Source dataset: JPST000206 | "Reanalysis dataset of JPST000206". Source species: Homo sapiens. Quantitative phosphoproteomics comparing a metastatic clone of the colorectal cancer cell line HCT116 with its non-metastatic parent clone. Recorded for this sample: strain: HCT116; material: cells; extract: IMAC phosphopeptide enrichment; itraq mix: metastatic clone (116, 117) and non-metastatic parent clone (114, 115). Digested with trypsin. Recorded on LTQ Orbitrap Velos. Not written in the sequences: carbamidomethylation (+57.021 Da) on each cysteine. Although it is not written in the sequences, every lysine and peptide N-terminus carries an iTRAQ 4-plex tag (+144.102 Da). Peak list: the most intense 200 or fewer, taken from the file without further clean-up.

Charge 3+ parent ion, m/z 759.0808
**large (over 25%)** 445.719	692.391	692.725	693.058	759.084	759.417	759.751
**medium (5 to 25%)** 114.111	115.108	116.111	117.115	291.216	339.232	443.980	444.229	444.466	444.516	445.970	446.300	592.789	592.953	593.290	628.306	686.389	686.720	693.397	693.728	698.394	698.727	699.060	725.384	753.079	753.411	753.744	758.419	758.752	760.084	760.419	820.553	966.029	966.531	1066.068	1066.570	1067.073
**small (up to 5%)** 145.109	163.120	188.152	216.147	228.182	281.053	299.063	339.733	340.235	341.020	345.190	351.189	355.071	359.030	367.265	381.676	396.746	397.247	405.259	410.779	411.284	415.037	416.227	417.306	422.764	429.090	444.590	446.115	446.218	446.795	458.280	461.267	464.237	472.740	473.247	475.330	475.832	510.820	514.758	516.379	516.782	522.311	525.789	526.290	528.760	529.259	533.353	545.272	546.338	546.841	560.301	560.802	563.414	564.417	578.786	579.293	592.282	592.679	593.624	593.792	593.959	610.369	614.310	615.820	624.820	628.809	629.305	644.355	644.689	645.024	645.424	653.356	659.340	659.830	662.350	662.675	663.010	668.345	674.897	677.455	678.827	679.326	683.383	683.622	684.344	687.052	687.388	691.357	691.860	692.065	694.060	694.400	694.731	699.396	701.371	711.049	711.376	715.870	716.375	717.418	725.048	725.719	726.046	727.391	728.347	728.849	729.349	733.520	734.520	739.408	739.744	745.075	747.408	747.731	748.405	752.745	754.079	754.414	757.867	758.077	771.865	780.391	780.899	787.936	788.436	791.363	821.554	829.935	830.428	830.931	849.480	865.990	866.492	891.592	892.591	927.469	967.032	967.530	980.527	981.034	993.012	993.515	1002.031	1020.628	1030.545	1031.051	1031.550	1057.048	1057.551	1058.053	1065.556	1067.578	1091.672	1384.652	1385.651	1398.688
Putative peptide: AEAERPEEQAEASGLKK
Certainty: 99%
Mods: only the fixed ones | Molecular formula: C88[13C]9H163N26[15N]3O33 | Error: +1.1 ppm | Share of listed intensity explained: 43% | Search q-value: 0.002 | Species: Homo sapiens | Neutral mass: 2274.221 Da | Order taken from the database: G14-L15
Fragment matches: 114.11 [reporter ion] | 115.11 [reporter ion] | 116.11 [reporter ion] | 117.12 [reporter ion] | 145.11 [tag ion] | 188.15 [a1] | 216.15 [b1] | 291.22 [y1] | 345.19 [b2] | 351.19 [b5^2] | 367.27 [y4^2] | 410.78 [y5^2] | 411.28 [y5^2 M+1] | 416.23 [b3] | 464.24 [b7^2] | 510.82 [y7^2] | 528.76 [b8^2] | 529.26 [b8^2 M+1] | 545.27 [b4] | 546.34 [y8^2] | 546.84 [y8^2 M+1] | 563.41 [y2] | 564.42 [y2 M+1] | 592.79 [b9^2] | 593.29 [b9^2 M+1] | 593.79 [b9^2 M+2] | 610.37 [y9^2] | 628.31 [b10^2] | 628.81 [b10^2 M+1] | 629.31 [b10^2 M+2] | 644.36 [y15^3] | 644.69 [y15^3 M+1] | 645.02 [y15^3 M+2] | 674.90 [y10^2] | 684.34 [b5-NH3] | 701.37 [b5] | 728.35 [b12^2] | 728.85 [b12^2 M+1] | 729.35 [b12^2 M+2] | 733.52 [y4] | 734.52 [y4 M+1] | 739.41 [y11^2] | 753.08 [prec-H2O^3] | 753.41 [prec-NH3^3] | 753.74 [prec-NH3^3 M+1] | 754.08 [prec-NH3^3 M+2] | 754.41 [prec-NH3^3 M+3] | 759.08 [prec^3] | 759.42 [prec^3 M+1] | 759.75 [prec^3 M+2] | 760.08 [prec^3 M+3] | 771.87 [b13^2] | 787.94 [y12^2] | 788.44 [y12^2 M+1] | 791.36 [b14-H2O^2] | 820.55 [y5] | 821.55 [y5 M+1] | 865.99 [y13^2] | 866.49 [y13^2 M+1] | 891.59 [y6] | 892.59 [y6 M+1] | 927.47 [b7] | 966.03 [y15^2] | 966.53 [y15^2 M+1] | 967.03 [y15^2 M+2] | 967.53 [y15^2 M+3] | 993.01 [b16^2] | 993.52 [b16^2 M+1] | 1020.63 [y7] | 1030.55 [y16^2] | 1031.05 [y16^2 M+1] | 1031.55 [y16^2 M+2] | 1091.67 [y8] | 1384.65 [b11] | 1385.65 [b11 M+1]